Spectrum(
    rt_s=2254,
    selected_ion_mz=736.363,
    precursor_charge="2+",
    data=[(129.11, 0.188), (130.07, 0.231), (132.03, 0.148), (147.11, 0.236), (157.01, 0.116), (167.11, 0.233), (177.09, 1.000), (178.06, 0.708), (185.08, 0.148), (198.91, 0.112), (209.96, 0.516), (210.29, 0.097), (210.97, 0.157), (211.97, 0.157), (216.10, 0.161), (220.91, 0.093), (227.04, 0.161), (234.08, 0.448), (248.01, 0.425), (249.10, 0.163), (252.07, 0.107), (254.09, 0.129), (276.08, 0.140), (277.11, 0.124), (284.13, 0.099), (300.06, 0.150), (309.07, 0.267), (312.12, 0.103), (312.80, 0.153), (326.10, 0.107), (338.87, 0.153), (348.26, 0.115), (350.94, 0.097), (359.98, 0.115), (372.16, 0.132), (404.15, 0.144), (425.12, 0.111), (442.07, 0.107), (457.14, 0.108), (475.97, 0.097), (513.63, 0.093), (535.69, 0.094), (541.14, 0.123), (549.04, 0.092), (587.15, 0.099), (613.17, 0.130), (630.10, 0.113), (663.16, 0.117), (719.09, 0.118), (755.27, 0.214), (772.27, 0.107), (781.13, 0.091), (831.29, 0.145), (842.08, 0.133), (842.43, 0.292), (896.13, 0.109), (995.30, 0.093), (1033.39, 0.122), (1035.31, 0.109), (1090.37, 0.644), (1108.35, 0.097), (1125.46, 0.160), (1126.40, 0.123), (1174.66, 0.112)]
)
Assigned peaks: {"y2": 234.08, "b7": 842.43, "y1": 147.11, "b2-H2O": 167.11, "y1-NH3": 130.07, "b6": 755.27, "y1-H2O": 129.11, "y2-H2O": 216.10, "b10": 1125.46, "b3": 300.06, "b2": 185.08, "y8": 831.29, "y4": 404.15, "a5 or y6-NH3": 613.17, "b10+i": 1126.40, "a2": 157.01, "b10-NH3": 1108.35}
Candidate peptides:
1. ALDFH(cam)NSPEGISK	0.90
Modified residues: carbamidomethylation on H5
Elemental formula: C64H98N18O22
Theoretical neutral mass: 1470.7103 Da
Intensity explained: 28%
Bond coverage: 9 of 12

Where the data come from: The peptides result from digestion with trypsin. MS2 fragmentation method: HCD. Fragments were measured at unit resolution, so match them within 0.5 m/z.